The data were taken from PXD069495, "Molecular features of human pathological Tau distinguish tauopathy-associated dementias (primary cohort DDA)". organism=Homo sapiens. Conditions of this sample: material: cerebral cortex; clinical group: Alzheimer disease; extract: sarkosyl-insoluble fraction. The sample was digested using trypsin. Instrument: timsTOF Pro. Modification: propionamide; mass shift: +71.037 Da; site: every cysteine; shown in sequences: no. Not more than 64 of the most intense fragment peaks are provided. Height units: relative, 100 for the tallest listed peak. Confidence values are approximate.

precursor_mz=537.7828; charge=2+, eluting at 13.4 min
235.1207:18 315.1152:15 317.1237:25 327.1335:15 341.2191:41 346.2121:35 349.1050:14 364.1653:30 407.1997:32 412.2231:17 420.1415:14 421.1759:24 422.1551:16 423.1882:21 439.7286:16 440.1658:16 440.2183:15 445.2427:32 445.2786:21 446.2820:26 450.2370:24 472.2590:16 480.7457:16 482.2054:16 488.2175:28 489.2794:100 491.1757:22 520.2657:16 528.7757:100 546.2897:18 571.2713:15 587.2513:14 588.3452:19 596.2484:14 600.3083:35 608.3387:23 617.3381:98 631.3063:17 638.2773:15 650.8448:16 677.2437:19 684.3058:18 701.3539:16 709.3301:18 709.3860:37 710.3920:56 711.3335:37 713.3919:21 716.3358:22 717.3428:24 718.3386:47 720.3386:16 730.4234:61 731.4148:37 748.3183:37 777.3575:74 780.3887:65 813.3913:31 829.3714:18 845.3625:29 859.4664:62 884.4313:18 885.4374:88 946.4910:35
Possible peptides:
* QSELQSQVR (prob. 99%)
Modifications: none
Formula: C43H75N15O17
Precursor error: +4.2 ppm
Backbone bonds with an ion: 5 of 8
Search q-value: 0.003
Species: Homo sapiens
Precursor neutral mass: 1073.551 Da
Ions assigned: 489.2794 = y4, 617.3381 = y5 +Q, 730.4234 = y6 +L, 859.4664 = y7 +E, 946.4910 = y8 +S, 600.3083 = y5-NH3, 713.3919 = y6-NH3, 327.1335 = b3-H2O, 440.2183 = b4-H2O, 528.7757 = parent-H2O++